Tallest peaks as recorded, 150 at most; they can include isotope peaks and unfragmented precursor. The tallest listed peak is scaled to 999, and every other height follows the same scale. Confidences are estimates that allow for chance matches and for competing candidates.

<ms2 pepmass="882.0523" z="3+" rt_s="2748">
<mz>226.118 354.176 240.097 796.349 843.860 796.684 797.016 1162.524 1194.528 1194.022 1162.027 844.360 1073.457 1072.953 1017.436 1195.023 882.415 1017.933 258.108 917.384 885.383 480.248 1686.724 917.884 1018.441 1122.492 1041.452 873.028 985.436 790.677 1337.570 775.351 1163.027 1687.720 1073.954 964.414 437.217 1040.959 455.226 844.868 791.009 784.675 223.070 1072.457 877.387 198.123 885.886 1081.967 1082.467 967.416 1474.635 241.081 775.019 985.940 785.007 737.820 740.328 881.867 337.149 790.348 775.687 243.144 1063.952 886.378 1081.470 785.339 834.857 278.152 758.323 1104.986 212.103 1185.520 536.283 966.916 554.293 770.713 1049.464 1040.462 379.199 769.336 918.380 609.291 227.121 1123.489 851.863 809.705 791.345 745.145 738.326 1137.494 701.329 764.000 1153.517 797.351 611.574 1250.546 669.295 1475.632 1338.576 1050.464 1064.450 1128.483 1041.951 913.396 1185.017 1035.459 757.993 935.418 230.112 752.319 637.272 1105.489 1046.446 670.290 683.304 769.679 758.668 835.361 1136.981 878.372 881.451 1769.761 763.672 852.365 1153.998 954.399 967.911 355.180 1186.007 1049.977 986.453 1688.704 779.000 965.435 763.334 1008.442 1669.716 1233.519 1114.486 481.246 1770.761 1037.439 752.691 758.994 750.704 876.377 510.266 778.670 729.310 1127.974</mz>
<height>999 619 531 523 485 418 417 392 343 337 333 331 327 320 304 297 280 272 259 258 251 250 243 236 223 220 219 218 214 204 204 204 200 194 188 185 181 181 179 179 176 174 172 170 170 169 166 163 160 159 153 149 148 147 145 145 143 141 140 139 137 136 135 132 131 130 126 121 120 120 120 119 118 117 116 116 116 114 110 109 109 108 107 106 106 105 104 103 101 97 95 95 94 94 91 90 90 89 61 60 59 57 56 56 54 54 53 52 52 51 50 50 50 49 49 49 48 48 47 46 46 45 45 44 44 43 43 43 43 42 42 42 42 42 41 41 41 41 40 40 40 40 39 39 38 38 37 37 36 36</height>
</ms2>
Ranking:
1) EQPQQTVM[Oxidation]PDHSQSASHMETTMK, probability 0.99
Mods: oxidation on M8
Precursor error: -0.5 ppm
Explained intensity: 66%
Cleavages seen: 19 of 22
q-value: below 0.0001
From protein: THO complex subunit 5 homolog (Thoc5, Q8BKT7)
Residues: 455-477
Taxon: Mus musculus
Measured neutral mass: 2643.135 Da
Residues the ladder does not order: E1-Q2, P9-D10, M22-K23
Fragment assignments: 226.118 (int QP) | 354.176 (int QPQ) | 240.097 (b(2)-H2O) | 796.349 (b(14)-H2O++) | 843.860 (y(15)++) | 1162.524 (y(21)-CH4SO++ isotope) | 1194.528 (y(21)++ isotope) | 1194.022 (y(21)++) | 1162.027 (y(21)-CH4SO++) | 844.360 (y(15)++ isotope) | 1073.457 (y(19)-NH3++ isotope) | 1072.953 (y(19)-NH3++) | 1017.436 (y(18)++) | 1195.023 (y(21)++ 2nd isotope) | 1017.933 (y(18)++ isotope) | 258.108 (b(2)) | 917.384 (y(16)++) | 885.383 (y(16)-CH4SO++) | 480.248 (y(4)) | 1686.724 (y(15)) | 917.884 (y(16)++ isotope) | 1018.441 (y(18)++ 2nd isotope) | 1122.492 (y(10)) | 985.436 (y(18)-CH4SO++) | 1337.570 (y(12)) | 1163.027 (y(21)-CH4SO++ 2nd isotope) | 1687.720 (y(15) isotope) | 1073.954 (y(19)-NH3++ 2nd isotope) | 964.414 (y(8)) | 455.226 (int PQQT) | 844.868 (y(15)++ 2nd isotope) | 1072.457 (y(19)-H2O++) | 877.387 (y(7)) | 198.123 (int QP-CO) | 885.886 (y(16)-CH4SO++ isotope) | 1081.967 (y(19)++ isotope) | 1082.467 (y(19)++ 2nd isotope) | 967.416 (y(17)++ isotope) | 1474.635 (y(13)) | 241.081 (b(2)-NH3) | 985.940 (y(18)-CH4SO++ isotope) | 737.820 (y(13)++) | 740.328 (y(6)) | 337.149 (b(3)-H2O) | 1081.470 (y(19)++) | 834.857 (y(15)-H2O++) | 278.152 (y(2)) | 1185.520 (y(21)-NH3++) | 966.916 (y(17)++) | 554.293 (int PQQTV) | 1049.464 (y(19)-CH4SO++) | 379.199 (y(3)) | 918.380 (y(16)++ 2nd isotope) | 609.291 (y(5)) | 227.121 (int QP isotope) | 1123.489 (y(10) isotope) | 738.326 (y(13)++ isotope) | 701.329 (int PQQTVM[Oxidation]) | 764.000 (y(20)+++) | 1250.546 (y(11)) | 669.295 (y(12)++) | 1475.632 (y(13) isotope) | 1338.576 (y(12) isotope) | 1185.017 (y(21)-H2O++) | 1035.459 (y(9)) | 230.112 (a(2)) | 835.361 (y(15)-H2O++ isotope) | 1136.981 (y(20)-NH3++) | 1769.761 (y(16)-CH4SO) | 967.911 (y(17)++ 2nd isotope) | 355.180 (int QPQ isotope) | 1008.442 (y(18)-H2O++) | 1233.519 (y(11)-NH3) | 1770.761 (y(16)-CH4SO isotope) | 876.377 (prec-NH3+++) | 729.310 (y(13)-NH3++)

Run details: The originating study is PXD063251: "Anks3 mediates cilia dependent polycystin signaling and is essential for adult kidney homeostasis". The sample was obtained from Mus musculus. Recorded for this sample: strain: Pkd1 flox/flox; Pax8rtTA; TetOCre; material: primary kidney cell culture; extract: anti-Anks3 immunoprecipitate, 75 kDa gel band. Digestion protease: trypsin. Tandem mass spectra were obtained on Q Exactive Plus.